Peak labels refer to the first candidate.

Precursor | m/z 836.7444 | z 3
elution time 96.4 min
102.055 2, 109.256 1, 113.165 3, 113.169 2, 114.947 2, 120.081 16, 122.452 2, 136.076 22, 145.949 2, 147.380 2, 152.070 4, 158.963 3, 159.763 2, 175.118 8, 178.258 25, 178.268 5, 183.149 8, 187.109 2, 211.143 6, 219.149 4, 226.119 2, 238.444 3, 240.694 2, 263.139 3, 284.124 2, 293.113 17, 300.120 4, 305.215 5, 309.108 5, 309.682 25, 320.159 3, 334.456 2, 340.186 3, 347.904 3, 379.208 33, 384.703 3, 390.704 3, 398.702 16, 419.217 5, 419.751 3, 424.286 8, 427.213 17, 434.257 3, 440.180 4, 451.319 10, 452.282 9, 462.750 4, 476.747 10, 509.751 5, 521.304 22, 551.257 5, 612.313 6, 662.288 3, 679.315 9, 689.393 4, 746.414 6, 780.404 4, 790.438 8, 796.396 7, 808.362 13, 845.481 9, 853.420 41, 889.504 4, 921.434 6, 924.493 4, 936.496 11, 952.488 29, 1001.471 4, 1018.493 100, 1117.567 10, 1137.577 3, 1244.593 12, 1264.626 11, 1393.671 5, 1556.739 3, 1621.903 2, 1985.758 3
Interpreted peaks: 175.12 (y1 +R), 379.21 (y3 +GF), 551.26 (y5 +GD), 679.32 (y6 +Q), 808.36 (y7 +E), 921.43 (y8 +L), 1018.49 (y9 +P), 509.75 (y9++), 1117.57 (y10 +V), 1264.63 (y11 +F), 1393.67 (y12 +E), 1556.74 (y13 +Y), 452.28 (b1 +[TMTpro]-F), 612.31 (b2 +C[Carbamidomethyl]), 796.40 (b4 +P[Oxidation]A), 853.42 (b5 +G), 952.49 (b6 +V), 1244.59 (b8 +YE), 662.29 (y6-NH3), 1001.47 (y9-NH3), 424.29 (a1), 924.49 (a6), 183.15 (internal PL-CO), 211.14 (internal PL), 263.14 (internal VY), 293.11 (internal YE), 320.16 (internal GVY), 340.19 (internal PLE), 440.18 (internal YEF), 102.06 (imm(E)), 120.08 (imm(F)), 136.08 (imm(Y)), 305.22 (whole tag)
Possible identities: {"[TMTpro]-FC[Carbamidomethyl]P[Oxidation]AGVYEFVPLEQGDGFR": "70%", "none of these": "30%"}

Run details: The specimen is from Mus musculus. Enzyme: trypsin. For these measurements the instrument was Orbitrap Fusion Lumos and fragmentation was done by HCD.